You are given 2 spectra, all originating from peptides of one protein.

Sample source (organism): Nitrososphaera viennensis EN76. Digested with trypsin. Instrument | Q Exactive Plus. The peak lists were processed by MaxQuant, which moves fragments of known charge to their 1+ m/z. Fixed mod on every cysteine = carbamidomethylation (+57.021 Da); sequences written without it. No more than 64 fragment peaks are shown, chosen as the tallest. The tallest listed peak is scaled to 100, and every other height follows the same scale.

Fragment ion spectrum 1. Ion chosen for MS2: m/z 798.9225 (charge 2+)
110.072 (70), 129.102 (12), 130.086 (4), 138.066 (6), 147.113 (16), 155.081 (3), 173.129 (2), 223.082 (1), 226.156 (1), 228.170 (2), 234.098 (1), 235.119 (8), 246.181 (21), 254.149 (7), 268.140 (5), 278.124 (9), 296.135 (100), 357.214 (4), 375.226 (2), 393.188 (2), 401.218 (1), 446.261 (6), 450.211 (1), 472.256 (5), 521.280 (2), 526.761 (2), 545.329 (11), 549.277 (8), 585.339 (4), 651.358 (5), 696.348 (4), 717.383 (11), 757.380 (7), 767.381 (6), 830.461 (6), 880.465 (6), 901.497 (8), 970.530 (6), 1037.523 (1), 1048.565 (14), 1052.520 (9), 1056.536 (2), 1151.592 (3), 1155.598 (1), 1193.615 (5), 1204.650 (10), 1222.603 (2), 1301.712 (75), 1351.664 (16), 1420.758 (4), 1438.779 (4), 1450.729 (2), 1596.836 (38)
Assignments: y(1) +K at 147.113; y(2) +V at 246.181; y(3) +E at 375.226; y(4) +A at 446.261; y(5) +V at 545.329; y(7) +GD at 717.383; y(8) +I at 830.461; y(9) +A at 901.497; y(10) +F at 1048.565; y(12) +GV at 1204.650; y(13) +P at 1301.712; y(13)(2+) at 651.358; y(14) +H at 1438.779; b(3) +TGH at 296.135; b(4) +P at 393.188; b(5) +G at 450.211; b(6) +V at 549.277; b(7) +F at 696.348; b(8) +A at 767.381; b(9) +I at 880.465; b(11) +GD at 1052.520; b(11)(2+) at 526.761; b(12) +V at 1151.592; b(14) +AE at 1351.664; b(15) +V at 1450.729; y(1)-H2O at 129.102; y(1)-NH3 at 130.086; y(2)-H2O at 228.170; y(3)-H2O at 357.214; y(14)-H2O at 1420.758; b(3)-H2O at 278.124; a(3) at 268.140; a(6) at 521.280; prec at 1596.836; internal PG at 155.081; internal HP at 235.119; internal PGV at 254.149; internal PGVF at 401.218; internal PGVFA at 472.256; internal PGVFAI at 585.339; immonium H at 110.072
Best hit: TGHPGVFAIGDVAEVK [0.99]

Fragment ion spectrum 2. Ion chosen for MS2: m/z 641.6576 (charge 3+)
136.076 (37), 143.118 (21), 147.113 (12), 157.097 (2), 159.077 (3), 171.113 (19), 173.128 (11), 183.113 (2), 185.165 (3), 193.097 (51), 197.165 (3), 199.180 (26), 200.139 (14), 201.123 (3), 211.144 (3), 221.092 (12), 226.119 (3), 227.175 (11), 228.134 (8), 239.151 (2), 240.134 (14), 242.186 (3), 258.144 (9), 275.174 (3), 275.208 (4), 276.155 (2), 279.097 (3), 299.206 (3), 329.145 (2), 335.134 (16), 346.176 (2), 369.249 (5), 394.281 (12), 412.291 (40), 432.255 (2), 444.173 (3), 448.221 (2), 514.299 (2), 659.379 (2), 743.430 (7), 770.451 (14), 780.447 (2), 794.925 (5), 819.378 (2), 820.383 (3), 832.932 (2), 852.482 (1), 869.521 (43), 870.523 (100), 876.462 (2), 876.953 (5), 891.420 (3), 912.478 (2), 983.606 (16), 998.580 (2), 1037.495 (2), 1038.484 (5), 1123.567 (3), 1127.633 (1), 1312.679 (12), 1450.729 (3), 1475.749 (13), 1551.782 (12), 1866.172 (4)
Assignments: y(1) +K at 147.113; y(2) +E at 276.155; y(3) +R at 432.255; y(6) +QPL at 770.451; y(7) +V at 869.521; y(11) at 1312.679; y(12) +Y at 1475.749; y(13)(2+) +L at 794.925; b(2) +GY at 221.092; b(3) +N at 335.134; b(4) +L at 448.221; y(2)-H2O at 258.144; a(2) at 193.097; internal AEQ at 329.145; internal DAEQ at 444.173; immonium Y at 136.076
Best hit: GYNLYDAEQVQPLREK [0.99]

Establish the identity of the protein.
Putative FAD-dependent pyridine nucleotide-disulfide oxidoreductase (Sulfide:quinone oxidoreductase-like) (NVIE_018490, A0A060HRF5).

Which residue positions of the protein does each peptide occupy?
GYNLYDAEQVQPLREK (138-153), TGHPGVFAIGDVAEVK (293-308).

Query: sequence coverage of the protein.
Coverage: 32 of 402 residues, 8%.